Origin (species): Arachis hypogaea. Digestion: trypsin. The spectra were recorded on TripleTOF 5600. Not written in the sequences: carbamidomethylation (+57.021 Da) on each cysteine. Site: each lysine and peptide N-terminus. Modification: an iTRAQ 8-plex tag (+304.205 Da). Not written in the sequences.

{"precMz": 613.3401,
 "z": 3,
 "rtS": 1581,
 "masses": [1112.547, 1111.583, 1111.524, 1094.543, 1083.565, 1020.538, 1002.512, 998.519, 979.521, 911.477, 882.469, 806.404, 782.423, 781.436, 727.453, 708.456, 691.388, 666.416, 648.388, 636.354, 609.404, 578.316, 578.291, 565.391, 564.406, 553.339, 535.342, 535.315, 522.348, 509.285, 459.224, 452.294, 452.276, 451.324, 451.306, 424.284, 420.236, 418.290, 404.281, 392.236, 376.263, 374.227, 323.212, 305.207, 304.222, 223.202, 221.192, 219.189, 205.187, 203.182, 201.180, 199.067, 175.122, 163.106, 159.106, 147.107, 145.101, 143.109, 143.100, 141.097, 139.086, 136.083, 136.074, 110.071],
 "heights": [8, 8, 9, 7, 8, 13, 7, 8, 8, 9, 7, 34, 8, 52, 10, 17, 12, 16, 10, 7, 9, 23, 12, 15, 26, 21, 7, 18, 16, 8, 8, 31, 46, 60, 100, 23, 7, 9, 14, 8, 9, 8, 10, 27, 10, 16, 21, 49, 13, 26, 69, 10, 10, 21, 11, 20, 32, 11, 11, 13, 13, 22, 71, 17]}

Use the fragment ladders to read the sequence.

The neutral mass calculated from the precursor m/z 613.3401 and charge 3+ is 1836.998 Da.

y series, reading in from the C-terminus, initial value water plus a proton (19.018):
y1 451.324: +432.306 = K(+304.21)
y2 564.406: +113.082 = L/I
y3 727.453: +163.047 = Y
Step from the last y ion to MH+: 1110.55 = a stretch of undetermined residues

b series from the N-terminal end, starting value H+ (1.007):
b1 452.276: +451.269 = F with the terminal +304.21
b2 553.339: +101.063 = T
b3 666.416: +113.077 = L/I
b4 781.436: +115.020 = D

Between the cleavages of b 781.436 and y 727.453, by the precursor mass: 330.12 = a stretch of undetermined residues

Result: FTLD[330.12]YLK, incomplete where a mass is shown. L = Leu or Ile.

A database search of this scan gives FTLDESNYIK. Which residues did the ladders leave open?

330.12 Da is ESN, whose residues add up to 330.118.
Its calculated mass is 1837.008 Da, and the precursor gives 1836.998.

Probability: 99%
Peak annotations: 136.074: imm(Y), 424.284: a1+, 451.324: y1+, 452.276: b1+, 535.315: b2-H2O+, 553.339: b2+, 564.406: y2+, 578.291: y7-NH3++, 666.416: b3+, 727.453: y3+, 781.436: b4+, 979.521: b6-H2O+, 1094.543: b7-NH3+